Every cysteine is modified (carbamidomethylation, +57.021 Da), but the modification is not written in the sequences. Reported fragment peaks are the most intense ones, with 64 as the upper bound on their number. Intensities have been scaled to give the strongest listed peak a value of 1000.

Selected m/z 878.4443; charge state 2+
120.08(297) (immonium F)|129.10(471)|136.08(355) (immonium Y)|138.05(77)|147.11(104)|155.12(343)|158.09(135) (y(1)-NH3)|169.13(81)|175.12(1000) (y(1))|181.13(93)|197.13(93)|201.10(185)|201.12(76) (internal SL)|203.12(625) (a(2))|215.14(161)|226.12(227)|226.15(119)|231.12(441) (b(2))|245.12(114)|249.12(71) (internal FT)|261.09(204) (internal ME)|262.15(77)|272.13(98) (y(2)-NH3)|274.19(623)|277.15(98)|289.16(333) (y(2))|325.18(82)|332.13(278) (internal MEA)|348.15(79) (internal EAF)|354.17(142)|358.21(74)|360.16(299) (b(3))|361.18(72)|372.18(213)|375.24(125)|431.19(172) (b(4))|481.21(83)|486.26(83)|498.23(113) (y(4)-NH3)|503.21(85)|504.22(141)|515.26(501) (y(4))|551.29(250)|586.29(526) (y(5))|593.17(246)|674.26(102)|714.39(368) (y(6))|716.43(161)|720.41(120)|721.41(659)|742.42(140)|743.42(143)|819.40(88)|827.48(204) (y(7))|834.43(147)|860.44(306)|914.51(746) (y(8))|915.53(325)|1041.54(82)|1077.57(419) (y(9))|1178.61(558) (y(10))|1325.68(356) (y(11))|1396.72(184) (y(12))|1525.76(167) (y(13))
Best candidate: VMEAFTYSLKAPENR
Posterior probability: 0.99
Other contenders: n/a
Molecular formula: C78H122N20O24S
Calculated mass: 1754.8662 Da
Share of listed intensity explained: 56%
Backbone bonds with an ion: 12 of 14
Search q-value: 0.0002
Protein's organism: Treponema denticola
Neutral mass: 1754.874 Da
Residues the ladder does not order: V1-M2, P12-E13

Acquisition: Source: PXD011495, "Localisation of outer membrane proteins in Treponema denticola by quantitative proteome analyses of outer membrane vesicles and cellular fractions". The sample was taken from Treponema denticola ATCC 35405. The enzyme used for digestion was trypsin. The measurements were made on Q Exactive.